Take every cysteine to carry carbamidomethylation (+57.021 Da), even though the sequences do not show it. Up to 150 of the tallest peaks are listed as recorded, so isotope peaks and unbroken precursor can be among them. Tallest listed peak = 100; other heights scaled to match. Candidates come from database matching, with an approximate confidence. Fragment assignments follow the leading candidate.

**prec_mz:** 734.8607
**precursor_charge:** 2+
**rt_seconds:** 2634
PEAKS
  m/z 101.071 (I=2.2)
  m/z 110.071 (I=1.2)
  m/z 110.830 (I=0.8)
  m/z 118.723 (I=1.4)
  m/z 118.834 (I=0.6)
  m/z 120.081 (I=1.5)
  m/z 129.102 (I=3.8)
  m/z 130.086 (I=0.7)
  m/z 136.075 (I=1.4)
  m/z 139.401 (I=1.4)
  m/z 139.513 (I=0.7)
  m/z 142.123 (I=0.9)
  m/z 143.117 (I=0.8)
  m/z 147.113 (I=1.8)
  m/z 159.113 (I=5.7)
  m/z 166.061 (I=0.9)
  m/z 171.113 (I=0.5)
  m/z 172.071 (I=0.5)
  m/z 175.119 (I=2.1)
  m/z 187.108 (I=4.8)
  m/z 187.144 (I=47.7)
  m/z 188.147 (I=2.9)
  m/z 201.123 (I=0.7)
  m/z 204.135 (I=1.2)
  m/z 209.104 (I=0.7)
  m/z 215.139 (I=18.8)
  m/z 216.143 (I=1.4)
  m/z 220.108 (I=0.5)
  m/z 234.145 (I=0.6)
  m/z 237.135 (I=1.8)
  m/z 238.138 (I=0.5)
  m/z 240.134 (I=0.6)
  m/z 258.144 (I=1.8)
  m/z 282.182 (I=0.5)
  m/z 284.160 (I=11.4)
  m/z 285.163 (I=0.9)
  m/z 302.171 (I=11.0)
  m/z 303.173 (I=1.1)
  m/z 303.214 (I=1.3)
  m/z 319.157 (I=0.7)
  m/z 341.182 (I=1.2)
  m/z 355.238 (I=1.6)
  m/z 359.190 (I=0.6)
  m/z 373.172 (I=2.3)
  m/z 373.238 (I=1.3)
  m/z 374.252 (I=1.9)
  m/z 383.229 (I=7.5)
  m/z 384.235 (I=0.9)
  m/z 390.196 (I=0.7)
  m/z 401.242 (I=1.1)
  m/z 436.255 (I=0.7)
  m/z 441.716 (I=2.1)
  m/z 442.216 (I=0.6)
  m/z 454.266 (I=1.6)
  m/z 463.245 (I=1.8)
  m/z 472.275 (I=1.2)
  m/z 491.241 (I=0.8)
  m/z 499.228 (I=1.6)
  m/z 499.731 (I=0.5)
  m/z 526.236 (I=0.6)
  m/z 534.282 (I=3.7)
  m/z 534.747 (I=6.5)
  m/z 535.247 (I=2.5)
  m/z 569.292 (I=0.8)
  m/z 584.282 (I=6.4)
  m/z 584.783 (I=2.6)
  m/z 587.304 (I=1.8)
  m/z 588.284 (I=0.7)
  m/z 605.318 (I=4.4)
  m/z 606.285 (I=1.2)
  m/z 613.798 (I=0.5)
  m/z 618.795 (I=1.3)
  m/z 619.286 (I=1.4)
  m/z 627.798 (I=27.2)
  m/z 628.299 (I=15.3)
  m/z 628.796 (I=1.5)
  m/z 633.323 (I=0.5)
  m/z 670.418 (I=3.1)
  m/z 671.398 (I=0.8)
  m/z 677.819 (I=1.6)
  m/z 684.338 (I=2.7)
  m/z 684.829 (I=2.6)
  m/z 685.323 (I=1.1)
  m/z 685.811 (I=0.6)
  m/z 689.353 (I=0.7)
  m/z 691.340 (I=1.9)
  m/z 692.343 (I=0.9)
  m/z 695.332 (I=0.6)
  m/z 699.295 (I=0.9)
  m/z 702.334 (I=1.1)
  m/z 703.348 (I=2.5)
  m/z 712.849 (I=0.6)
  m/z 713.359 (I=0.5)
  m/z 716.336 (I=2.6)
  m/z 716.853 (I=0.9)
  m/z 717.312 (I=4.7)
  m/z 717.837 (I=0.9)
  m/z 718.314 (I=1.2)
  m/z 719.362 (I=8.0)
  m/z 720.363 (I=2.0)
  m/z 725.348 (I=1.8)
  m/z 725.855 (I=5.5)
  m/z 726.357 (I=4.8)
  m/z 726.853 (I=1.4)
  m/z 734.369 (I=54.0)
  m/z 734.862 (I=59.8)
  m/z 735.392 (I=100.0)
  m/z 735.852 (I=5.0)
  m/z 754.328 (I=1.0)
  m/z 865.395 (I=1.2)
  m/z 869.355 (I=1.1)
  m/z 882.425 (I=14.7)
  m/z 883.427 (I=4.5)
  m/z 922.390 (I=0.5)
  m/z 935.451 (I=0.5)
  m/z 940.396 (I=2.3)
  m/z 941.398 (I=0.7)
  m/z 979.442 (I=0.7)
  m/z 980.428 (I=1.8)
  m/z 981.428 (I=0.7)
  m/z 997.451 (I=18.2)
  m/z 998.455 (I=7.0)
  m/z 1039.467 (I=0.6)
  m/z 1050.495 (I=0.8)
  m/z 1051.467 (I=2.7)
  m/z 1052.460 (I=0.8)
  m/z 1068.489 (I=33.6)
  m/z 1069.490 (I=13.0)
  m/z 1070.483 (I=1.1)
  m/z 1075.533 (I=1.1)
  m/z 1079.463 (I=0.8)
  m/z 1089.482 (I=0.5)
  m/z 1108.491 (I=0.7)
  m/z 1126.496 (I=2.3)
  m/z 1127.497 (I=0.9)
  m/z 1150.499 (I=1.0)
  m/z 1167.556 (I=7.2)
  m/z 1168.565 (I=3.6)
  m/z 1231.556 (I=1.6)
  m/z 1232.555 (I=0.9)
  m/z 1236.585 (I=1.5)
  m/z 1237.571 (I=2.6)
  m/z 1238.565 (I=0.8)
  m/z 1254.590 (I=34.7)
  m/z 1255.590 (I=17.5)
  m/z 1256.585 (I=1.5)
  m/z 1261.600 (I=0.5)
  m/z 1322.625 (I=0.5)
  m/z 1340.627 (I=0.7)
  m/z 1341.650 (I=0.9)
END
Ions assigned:
ion	m/z
y(1) +K	147.113
y(2) +R	303.214
y(3) +C	463.245
y(4) +A	534.282
y(5) +A	605.318
y(6) +N	719.362
y(7) +Y	882.425
y(7) 2+	441.716
y(8) +D	997.451
y(8) 2+	499.228
y(9) +A	1068.489
y(9) 2+	534.747
y(10) +V	1167.556
y(10) 2+	584.282
y(11) +S	1254.590
y(11) 2+	627.798
y(12) 2+ +I	684.338
b(2) +TI	215.139
b(3) +S	302.171
b(4) +V	401.242
b(5) +A	472.275
b(6) +D	587.304
b(9) +YNA	935.451
b(12) +ACR	1322.625
y(1)-H2O	129.102
y(1)-NH3	130.086
y(6)-NH3	702.334
y(7)-NH3	865.395
y(8)-H2O	979.442
y(8)-NH3	980.428
y(9)-NH3	1051.467
y(9)-NH3 2+	526.236
y(11)-H2O	1236.585
y(11)-NH3	1237.571
y(11)-H2O 2+	618.795
y(11)-NH3 2+	619.286
b(3)-H2O	284.160
b(4)-H2O	383.229
b(5)-H2O	454.266
b(6)-H2O	569.292
a(2)	187.144
p-H2O 2+	725.855
p 2+	734.862
int VA-CO	143.117
int SV-CO	159.113
int VA	171.113
int SV	187.108
int IS	201.123
int SVA-H2O	240.134
int SVA	258.144
int SVAD	373.172
imm(Y)	136.075
a(2) isotope	188.147
b(2) isotope	216.143
b(3)-H2O isotope	285.163
b(3) isotope	303.173
b(4)-H2O isotope	384.235
y(7) 2+ isotope	442.216
y(8) 2+ isotope	499.731
y(9) 2+ isotope	535.247
y(10) 2+ isotope	584.783
y(11) 2+ isotope	628.299
y(11) 2+ 2nd isotope	628.796
y(6) isotope	720.363
p-H2O 2+ isotope	726.357
p-H2O 2+ 2nd isotope	726.853
y(7) isotope	883.427
y(8)-NH3 isotope	981.428
y(8) isotope	998.455
y(9) isotope	1069.490
y(10) isotope	1168.565
y(11)-NH3 isotope	1238.565
y(11) isotope	1255.590
y(11) 2nd isotope	1256.585
Candidates, best first:
  TISVADYNAACRK - 0.90
Elemental formula: C61H101N19O21S | Error: -4.9 ppm | Backbone bonds with an ion: 12 of 12 | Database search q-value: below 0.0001 | Taxon: Bacteroides intestinalis | Measured neutral mass: 1467.707 Da | Residues whose order the peaks leave open: none

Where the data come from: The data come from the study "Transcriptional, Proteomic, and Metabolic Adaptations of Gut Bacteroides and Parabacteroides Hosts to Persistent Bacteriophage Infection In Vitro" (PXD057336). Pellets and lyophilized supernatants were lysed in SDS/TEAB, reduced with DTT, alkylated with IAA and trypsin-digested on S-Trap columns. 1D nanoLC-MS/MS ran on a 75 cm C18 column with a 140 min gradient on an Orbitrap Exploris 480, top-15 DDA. Proteolysis was carried out with trypsin. Spectra were acquired by HCD fragmentation; the instrument was Orbitrap Exploris 480.